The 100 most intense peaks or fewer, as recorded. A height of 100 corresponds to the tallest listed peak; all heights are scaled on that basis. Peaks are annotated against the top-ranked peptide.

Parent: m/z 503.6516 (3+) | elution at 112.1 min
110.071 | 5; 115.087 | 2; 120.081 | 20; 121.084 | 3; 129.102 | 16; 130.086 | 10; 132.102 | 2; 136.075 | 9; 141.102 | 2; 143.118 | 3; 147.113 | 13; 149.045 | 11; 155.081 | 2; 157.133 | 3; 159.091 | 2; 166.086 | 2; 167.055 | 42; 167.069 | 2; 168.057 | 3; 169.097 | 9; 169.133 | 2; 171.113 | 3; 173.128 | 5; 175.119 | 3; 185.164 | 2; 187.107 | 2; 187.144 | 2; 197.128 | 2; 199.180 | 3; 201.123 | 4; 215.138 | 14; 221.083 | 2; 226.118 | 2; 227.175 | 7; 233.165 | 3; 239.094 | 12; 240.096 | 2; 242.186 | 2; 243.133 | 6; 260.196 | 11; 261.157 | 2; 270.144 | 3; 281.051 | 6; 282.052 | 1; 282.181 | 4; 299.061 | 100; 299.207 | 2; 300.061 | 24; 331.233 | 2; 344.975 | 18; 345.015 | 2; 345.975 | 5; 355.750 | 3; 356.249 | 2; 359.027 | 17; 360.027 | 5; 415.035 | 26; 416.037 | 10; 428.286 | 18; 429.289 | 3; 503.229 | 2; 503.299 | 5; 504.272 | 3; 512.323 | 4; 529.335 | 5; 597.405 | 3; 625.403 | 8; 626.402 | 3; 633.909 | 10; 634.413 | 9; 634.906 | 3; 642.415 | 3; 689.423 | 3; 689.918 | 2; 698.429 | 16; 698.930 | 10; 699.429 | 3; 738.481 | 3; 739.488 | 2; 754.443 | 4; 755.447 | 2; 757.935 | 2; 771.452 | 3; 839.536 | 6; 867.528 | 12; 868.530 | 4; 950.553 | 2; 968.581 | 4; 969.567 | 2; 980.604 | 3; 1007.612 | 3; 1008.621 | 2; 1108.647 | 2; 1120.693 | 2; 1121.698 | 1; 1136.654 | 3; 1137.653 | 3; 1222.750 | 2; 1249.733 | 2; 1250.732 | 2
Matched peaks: y1-H2O 129.102, y1-NH3 130.086, y1 147.113, a2 215.138, y2-H2O 242.186, b2 243.133, y2 260.196, int. TPA 270.144, int. PAL 282.181, y3 331.233, y4 428.286, y4 M+1 429.289, b4 512.323, y5 529.335, a5 597.405, b5 625.403, b5 M+1 626.402, y11 2+ 633.909, y11 2+ M+1 634.413, y6 642.415, y12-H2O 2+ 689.423, y12 2+ 698.429, y12 2+ M+1 698.930, y12 2+ M+2 699.429, b6 738.481, b6 M+1 739.488, y7-NH3 754.443, y7-NH3 M+1 755.447, y7 771.452, a7 839.536, b7 867.528, b7 M+1 868.530, b8 980.604, b11 1249.733, b11 M+1 1250.732
Suggested sequence: IELRLLEITPALK
Reliability: near certain
Formula: C70H125N17O19
Monoisotopic mass: 1507.9338 Da
Matched intensity: 33%
Observed mass: 1507.933 Da
Specificity: one end was not made by the enzyme
Order not shown by the fragments: L3-R4

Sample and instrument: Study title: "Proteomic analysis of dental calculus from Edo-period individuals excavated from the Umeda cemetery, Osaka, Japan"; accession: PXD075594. Sample conditions: organism: Homo sapiens; material: dental calculus (archaeological). enzyme=trypsin. Setup: Q Exactive Plus, HCD.